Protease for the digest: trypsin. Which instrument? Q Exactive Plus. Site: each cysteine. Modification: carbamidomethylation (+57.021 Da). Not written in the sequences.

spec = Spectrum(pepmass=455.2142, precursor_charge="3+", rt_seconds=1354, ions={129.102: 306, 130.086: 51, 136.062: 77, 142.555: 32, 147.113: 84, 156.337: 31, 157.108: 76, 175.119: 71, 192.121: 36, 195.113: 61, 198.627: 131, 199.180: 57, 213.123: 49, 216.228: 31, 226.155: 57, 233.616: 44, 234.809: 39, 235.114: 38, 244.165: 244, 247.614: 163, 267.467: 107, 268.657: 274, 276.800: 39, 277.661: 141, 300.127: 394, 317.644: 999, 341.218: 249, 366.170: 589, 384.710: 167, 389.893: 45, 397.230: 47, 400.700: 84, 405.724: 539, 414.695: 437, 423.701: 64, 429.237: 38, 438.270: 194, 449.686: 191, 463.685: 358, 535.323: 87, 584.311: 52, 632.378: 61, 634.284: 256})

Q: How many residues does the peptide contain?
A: 11 residues long.

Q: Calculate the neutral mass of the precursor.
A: It comes to 1362.621 Da, via (m/z − 1.00728) × 3.

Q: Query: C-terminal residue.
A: Lysine, symbol K.

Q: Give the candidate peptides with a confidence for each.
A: RRT(+79.97)AS(+79.97)PPPPPK
Est. probability: 0.99

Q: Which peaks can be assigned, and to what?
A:
317.644 b5-H3PO4^2+
366.170 b6-H3PO4^2+
414.695 b7-H3PO4^2+
463.685 b7^2+
129.102 y1-H2O
634.284 b5-H3PO4
341.218 y3
244.165 y2
438.270 y4
247.614 b3^2+
198.627 b3-H3PO4^2+
535.323 y5
147.113 y1
157.108 b2^2+
632.378 y6
195.113 internal-PP
226.155 y2-H2O
130.086 y1-NH3

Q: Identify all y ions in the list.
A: y1, y2, y3, y4, y5 and y6.

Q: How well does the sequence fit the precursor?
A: Theoretical m/z = 455.2143, thus error = -0.2 ppm.

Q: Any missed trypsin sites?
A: 2 altogether: after R1 and R2.